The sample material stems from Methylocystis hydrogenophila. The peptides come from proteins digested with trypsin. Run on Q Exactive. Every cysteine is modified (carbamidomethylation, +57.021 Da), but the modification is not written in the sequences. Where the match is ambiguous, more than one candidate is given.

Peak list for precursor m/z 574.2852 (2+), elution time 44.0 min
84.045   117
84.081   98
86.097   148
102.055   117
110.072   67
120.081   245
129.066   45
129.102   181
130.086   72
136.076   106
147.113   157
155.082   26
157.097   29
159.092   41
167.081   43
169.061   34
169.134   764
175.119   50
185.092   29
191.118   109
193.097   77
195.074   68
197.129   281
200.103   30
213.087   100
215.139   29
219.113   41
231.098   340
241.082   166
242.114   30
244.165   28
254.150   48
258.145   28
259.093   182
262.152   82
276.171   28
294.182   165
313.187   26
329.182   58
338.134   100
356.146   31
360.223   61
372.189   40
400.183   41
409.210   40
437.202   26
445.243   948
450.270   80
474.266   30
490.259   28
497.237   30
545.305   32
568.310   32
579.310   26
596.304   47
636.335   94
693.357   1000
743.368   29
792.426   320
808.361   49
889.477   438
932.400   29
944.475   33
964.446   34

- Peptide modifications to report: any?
  None to report.

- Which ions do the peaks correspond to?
  147.113: y_1 +K | 294.182: y_2 +F | 450.270: y_4 +GV | 579.310: y_5 +E | 636.335: y_6 +G | 693.357: y_7 +G | 792.426: y_8 +V | 889.477: y_9 +P | 445.243: y_9^2+ | 259.093: b_2 +EE | 356.146: b_3 +P | 129.102: y_1-H2O | 130.086: y_1-NH3 | 276.171: y_2-H2O | 241.082: b_2-H2O | 338.134: b_3-H2O | 437.202: b_4-H2O | 102.055: a_1 | 231.098: a_2 | 157.097: VG internal | 169.134: PV-CO internal | 197.129: PV internal | 254.150: PVG internal | 497.237: PVGGEG internal | 84.045: imm(E-H2O) | 84.081: imm(K-NH3) | 120.081: imm(F)

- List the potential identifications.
  1) EEPVGGEGVFK | firm, 99%

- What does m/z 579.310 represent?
  You are looking at y_5 at m/z 579.310, which corresponds to the last 5 residues (EGVFK), charge 1+.

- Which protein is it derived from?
  triacylglycerol lipase (EHO51_06670, A0A3G8M387, Methylocystis rosea), residues 328 to 338 (other genes whose proteins hold it: 1).

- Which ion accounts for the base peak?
  For m/z 693.357, the assignment is y_7: the last 7 residues (GGEGVFK), charge 1+.

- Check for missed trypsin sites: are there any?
  No.